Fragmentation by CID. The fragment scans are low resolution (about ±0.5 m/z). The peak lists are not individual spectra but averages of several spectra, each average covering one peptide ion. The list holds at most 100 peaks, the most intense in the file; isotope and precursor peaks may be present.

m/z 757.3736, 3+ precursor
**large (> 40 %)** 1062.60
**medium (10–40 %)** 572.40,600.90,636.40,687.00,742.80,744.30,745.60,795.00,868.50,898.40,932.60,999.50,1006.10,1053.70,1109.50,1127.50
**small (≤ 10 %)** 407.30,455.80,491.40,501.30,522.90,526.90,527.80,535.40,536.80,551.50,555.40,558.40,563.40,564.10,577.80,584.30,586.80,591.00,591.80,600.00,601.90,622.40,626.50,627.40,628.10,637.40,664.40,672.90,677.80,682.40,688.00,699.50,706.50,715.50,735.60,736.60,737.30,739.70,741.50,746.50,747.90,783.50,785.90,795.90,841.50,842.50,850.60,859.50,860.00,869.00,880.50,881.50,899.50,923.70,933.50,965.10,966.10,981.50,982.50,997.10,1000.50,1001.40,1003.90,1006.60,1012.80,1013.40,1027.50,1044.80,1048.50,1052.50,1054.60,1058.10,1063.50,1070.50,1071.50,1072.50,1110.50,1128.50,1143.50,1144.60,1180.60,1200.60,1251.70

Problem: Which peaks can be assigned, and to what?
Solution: 407.30 = y(3) +FLK; 535.40 = y(4) +Q; 682.40 = y(5) +F; 783.50 = y(6) +T; 898.40 = y(7) +D; 999.50 = y(8) +T; 1070.50 = y(9) +A; 1127.50 = y(10) +G; 584.30 = b(4); 841.50 = b(7) +SAV; 1072.50 = b(9) +C(cam)A; 536.80 = b(9)²⁺; 1143.50 = b(10) +A; 572.40 = b(10)²⁺; 1200.60 = b(11) +G; 600.90 = b(11)²⁺; 636.40 = b(12)²⁺ +A; 687.00 = b(13)²⁺ +T; 744.30 = b(14)²⁺ +D; 795.00 = b(15)²⁺ +T; 868.50 = b(16)²⁺ +F; 932.60 = b(17)²⁺ +Q; 1006.10 = b(18)²⁺ +F; 1062.60 = b(19)²⁺ +L; 664.40 = y(5)-H2O; 981.50 = y(8)-H2O; 1109.50 = y(10)-H2O; 923.70 = b(17)-H2O²⁺; 997.10 = b(18)-H2O²⁺; 1053.70 = b(19)-H2O²⁺; 842.50 = b(7)+i; 899.50 = y(7)+i; 1000.50 = y(8)+i; 1071.50 = y(9)+i; 1110.50 = y(10)-H2O+i; 1128.50 = y(10)+i; 1144.60 = b(10)+i

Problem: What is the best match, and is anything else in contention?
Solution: HWFLSAVC(cam)AAGATDTFQFLK
Match probability: 99%

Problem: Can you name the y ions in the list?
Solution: y3, y4, y5, y6, y7, y8, y9 and y10.

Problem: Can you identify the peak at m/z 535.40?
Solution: Peak m/z 535.40 -> y(4): the last 4 residues (QFLK), charge 1+.